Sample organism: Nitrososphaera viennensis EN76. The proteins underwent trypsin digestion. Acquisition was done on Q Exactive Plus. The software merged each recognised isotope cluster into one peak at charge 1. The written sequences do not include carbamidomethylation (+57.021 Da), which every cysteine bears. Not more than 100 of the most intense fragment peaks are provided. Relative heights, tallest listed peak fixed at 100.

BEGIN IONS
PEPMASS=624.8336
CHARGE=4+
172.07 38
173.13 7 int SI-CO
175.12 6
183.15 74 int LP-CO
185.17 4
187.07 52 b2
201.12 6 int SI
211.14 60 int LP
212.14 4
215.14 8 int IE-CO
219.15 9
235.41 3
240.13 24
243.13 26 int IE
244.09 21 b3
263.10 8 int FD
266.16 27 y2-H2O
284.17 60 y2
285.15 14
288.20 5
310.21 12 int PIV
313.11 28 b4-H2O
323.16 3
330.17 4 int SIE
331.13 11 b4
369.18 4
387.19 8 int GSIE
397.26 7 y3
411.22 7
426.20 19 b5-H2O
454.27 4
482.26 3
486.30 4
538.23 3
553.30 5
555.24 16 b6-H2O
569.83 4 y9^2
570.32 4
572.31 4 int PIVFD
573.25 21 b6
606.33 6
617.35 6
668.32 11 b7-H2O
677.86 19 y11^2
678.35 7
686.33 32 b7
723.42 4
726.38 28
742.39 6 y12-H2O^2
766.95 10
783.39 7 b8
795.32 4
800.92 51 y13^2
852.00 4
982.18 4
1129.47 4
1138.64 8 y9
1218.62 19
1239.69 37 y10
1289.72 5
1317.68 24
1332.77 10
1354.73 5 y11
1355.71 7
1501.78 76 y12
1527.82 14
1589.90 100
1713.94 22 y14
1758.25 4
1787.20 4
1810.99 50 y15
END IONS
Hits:
1. DAGSIELPIVFDTPYRPEVIHK (prob. 99%)
Molecular formula: C115H178N28O34
Calculated mass: 2495.3060 Da
Error: -0.3 ppm
Bond coverage: 13 of 21
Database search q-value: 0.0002
Measured neutral mass: 2495.305 Da